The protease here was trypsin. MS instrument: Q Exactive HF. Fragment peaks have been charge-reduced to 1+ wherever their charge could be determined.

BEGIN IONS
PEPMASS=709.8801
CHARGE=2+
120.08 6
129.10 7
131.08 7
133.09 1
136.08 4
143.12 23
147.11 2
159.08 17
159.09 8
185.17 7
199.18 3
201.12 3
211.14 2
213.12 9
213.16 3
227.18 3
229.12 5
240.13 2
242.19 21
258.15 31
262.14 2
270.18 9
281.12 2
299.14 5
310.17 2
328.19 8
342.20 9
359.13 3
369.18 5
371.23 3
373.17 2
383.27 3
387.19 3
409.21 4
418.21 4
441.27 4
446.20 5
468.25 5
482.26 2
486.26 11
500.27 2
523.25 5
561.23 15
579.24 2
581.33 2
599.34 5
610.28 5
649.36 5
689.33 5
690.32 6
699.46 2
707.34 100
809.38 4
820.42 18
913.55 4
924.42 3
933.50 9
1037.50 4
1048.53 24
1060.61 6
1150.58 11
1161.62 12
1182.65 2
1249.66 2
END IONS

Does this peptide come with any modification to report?
Negative.

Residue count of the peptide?
Residues: 13.

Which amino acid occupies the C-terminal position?
Lysine, symbol K.

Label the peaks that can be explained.
- 147.11: y1
- 262.14: y2
- 409.21: y3
- 523.25: y4
- 610.28: y5
- 707.34: y6
- 820.42: y7
- 933.50: y8
- 1048.53: y9
- 1161.62: y10
- 159.08: b2
- 258.15: b3
- 371.23: b4
- 486.26: b5
- 599.34: b6
- 129.10: y1-H2O
- 689.33: y6-H2O
- 240.13: b3-H2O
- 468.25: b5-H2O
- 581.33: b6-H2O
- 131.08: a2
- 185.17: internal-VI-CO
- 199.18: internal-LI-CO
- 201.12: internal-ID-CO
- 211.14: internal-IP
- 213.16: internal-VI
- 227.18: internal-LI
- 229.12: internal-ID
- 281.12: internal-PSN-H2O
- 299.14: internal-PSN
- 328.19: internal-VID
- 342.20: internal-IDL
- 441.27: internal-VIDL
- 446.20: internal-PSNF
- 561.23: internal-PSNFD
- 120.08: imm F

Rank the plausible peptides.
SAVIDLIPSNFDK - confident